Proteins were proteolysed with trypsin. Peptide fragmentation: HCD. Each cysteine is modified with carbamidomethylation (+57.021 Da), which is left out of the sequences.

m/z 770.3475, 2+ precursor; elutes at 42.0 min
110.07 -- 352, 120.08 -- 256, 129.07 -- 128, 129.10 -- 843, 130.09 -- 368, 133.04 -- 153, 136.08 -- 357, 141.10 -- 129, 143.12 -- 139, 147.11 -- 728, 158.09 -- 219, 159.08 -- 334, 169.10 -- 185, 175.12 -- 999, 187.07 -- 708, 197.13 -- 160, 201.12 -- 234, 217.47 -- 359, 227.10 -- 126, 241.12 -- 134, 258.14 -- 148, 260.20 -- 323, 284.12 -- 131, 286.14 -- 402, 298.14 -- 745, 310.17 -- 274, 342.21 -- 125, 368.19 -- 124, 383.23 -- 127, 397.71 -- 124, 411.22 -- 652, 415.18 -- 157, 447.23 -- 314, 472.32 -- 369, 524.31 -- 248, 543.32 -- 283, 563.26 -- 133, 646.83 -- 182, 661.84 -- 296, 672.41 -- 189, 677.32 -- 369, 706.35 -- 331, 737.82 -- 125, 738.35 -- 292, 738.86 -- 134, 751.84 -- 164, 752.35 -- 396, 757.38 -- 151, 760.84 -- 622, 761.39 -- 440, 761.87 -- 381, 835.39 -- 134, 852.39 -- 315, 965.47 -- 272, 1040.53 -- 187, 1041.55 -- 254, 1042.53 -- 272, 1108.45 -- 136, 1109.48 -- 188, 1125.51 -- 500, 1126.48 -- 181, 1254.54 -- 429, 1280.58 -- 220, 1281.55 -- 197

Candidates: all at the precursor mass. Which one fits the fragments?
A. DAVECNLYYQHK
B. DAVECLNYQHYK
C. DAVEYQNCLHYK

The peptide is DAVECLNYQHYK (B). b and y ions that find a matching peak: 10 for A, 13 for B and 10 for C.

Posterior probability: 99%
What each peak is: 110.07 is imm H, 129.10 is y1-18, 130.09 is y1-17, 133.04 is imm C(cam), 136.08 is imm Y, 147.11 is y1, 159.08 is a2, 187.07 is b2, 258.14 is a3, 286.14 is b3, 310.17 is y2, 415.18 is b4, 447.23 is y3, 563.26 is y8^2, 677.32 is y10^2, 738.35 is y5, 852.39 is y6, 965.47 is y7, 1125.51 is y8, 1254.54 is y9